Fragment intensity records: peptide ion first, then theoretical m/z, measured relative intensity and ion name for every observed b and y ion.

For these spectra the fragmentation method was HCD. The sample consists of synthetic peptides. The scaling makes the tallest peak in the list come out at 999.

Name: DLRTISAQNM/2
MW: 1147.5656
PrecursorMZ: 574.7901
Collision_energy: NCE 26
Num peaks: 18
150.058 283 y1
229.118 193 b2
264.101 758 y2
343.695 15 b6++
379.214 77 b7++
385.219 92 b3
392.160 117 y3
443.243 204 b8++
463.197 36 y4
486.267 63 b4
500.265 216 b9++
550.229 66 y5
599.351 486 b5
686.383 325 b6
757.420 531 b7
764.361 9 y7
885.479 999 b8
999.522 230 b9

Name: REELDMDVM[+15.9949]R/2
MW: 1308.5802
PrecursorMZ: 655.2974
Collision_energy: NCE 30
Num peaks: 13
175.119 210 y1
286.151 19 b2
415.194 76 b3
421.223 400 y3
528.278 32 b4
643.305 682 b5
667.290 299 y5
774.345 28 b6
889.372 999 b7
895.401 64 y7
988.440 154 b8
1135.476 96 b9
1153.486 79 y9

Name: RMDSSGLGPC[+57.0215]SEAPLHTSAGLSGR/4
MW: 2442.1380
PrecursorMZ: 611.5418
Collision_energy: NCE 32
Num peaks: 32
175.119 48 y1
319.172 58 y3
374.176 29 b7++
402.687 50 b8++
403.176 96 b3
443.230 250 y9++
451.213 37 b9++
489.278 153 y5
490.208 24 b4
499.773 35 y10++
514.916 22 y15+++
547.267 626 y16+++
548.299 481 y11++
566.274 105 y17+++
577.240 45 b5
583.817 395 y12++
634.261 964 b6
647.347 307 y7
648.339 223 y13++
691.855 675 y14++
719.339 460 y22+++
747.345 663 b7
748.395 619 y8
771.870 479 y15++
804.367 999 b8
820.396 275 y16++
848.907 107 y17++
885.454 186 y9
998.538 53 y10
1095.591 225 y11
1166.628 40 y12
1382.702 29 y14

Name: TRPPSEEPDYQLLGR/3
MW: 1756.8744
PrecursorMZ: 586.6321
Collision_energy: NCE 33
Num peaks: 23
175.119 344 y1
232.140 382 y2
258.156 350 b2
334.672 59 b6++
345.224 541 y3
355.209 59 b3
375.219 33 y6++
399.193 201 b7++
458.309 836 y4
481.259 796 y8++
505.233 34 b9++
539.294 201 b5
586.367 819 y5
650.794 79 b11++
668.336 670 b6
702.344 64 y12++
749.430 525 y6
750.870 128 y13++
797.379 999 b7
864.457 301 y7
961.510 470 y8
1009.458 321 b9
1172.522 60 b10

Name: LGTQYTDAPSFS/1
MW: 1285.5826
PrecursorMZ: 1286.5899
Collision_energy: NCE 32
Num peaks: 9
253.118 147 y2
272.160 87 b3
400.219 227 b4
437.203 999 y4
508.240 238 y5
563.282 229 b5
664.330 265 b6
779.357 249 b7
850.394 325 b8